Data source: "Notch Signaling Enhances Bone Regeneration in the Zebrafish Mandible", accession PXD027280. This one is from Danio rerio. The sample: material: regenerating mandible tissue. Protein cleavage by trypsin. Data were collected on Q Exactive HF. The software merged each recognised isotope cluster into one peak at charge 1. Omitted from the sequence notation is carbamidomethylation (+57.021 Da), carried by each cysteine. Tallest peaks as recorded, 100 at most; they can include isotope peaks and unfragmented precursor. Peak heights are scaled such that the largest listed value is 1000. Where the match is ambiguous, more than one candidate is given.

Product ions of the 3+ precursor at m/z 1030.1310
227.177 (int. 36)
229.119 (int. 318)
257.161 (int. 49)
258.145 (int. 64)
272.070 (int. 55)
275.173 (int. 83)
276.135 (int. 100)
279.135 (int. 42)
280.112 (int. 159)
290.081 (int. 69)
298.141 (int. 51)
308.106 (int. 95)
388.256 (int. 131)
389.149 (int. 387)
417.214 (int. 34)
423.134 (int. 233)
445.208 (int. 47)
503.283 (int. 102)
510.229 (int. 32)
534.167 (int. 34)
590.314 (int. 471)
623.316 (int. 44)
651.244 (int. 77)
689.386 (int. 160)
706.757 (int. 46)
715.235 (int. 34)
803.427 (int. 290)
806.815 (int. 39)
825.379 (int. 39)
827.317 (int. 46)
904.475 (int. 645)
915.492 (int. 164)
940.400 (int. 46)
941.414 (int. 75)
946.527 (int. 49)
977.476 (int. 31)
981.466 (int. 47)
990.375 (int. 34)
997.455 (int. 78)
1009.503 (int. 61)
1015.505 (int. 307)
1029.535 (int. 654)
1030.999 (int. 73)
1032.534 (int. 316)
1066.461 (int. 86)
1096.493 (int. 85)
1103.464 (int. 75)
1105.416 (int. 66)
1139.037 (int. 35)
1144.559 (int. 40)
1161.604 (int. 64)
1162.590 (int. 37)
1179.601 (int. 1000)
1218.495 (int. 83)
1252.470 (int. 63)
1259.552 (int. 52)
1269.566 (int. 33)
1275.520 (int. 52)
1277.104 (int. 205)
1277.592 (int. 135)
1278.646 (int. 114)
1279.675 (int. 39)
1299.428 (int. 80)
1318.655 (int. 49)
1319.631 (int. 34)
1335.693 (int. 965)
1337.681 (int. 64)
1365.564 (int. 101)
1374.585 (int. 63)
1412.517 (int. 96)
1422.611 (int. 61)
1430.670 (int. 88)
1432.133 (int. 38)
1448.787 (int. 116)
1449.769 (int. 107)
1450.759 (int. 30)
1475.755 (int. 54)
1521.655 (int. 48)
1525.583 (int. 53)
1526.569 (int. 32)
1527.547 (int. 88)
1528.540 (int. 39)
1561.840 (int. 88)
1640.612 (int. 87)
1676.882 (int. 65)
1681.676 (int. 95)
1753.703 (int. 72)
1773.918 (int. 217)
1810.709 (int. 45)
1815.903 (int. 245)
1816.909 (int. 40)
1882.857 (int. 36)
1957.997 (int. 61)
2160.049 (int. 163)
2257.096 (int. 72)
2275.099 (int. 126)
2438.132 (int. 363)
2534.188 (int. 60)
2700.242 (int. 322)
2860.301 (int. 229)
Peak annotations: 275.17 -> y2 +QK; 388.26 -> y3 +L; 503.28 -> y4 +D; 590.31 -> y5 +S; 689.39 -> y6 +V; 803.43 -> y7 +N; 904.48 -> y8 +T; 1032.53 -> y9 +Q; 1179.60 -> y10 +F; 1335.69 -> y12 +GV; 1448.79 -> y13 +I; 1561.84 -> y14 +L; 1676.88 -> y15 +D; 1958.00 -> y18 +GSH; 2160.05 -> y20 +SD; 2275.10 -> y21 +D; 2438.13 -> y22 +Y; 1277.10 -> y23++ +D; 2700.24 -> y24 +F; 2860.30 -> y25 +C; 229.12 -> b2 +VE; 389.15 -> b3 +C; 651.24 -> b5 +FD; 1412.52 -> b12; 706.76 -> b12++; 1527.55 -> b13 +D; 1640.61 -> b14 +L; 1753.70 -> b15 +I; 1810.71 -> b16 +G; 257.16 -> y2-H2O; 258.15 -> y2-NH3; 1015.51 -> y9-NH3; 1161.60 -> y10-H2O; 1162.59 -> y10-NH3; 1318.66 -> y12-NH3; 2257.10 -> y21-H2O; 227.18 -> int(LI); 272.07 -> int(EC-H2O); 276.14 -> int(FQ); 280.11 -> int(CF-CO); 290.08 -> int(EC); 308.11 -> int(CF); 423.13 -> int(CFD); 1528.54 -> b13 isotope
Peptide: VECFDYDSDGSHDLIGVFQTNVSDLQK
Estimated confidence: near certain, 99%
Not ruled out: nothing close
Modifications: only the fixed ones
Molecular formula: C133H198N34O49S
Theoretical neutral mass: 3087.3768 Da
Explained intensity: 67%
Bond coverage: 21 of 26
Protein match: Copine-3 (cpne1, A0A8M2BH47)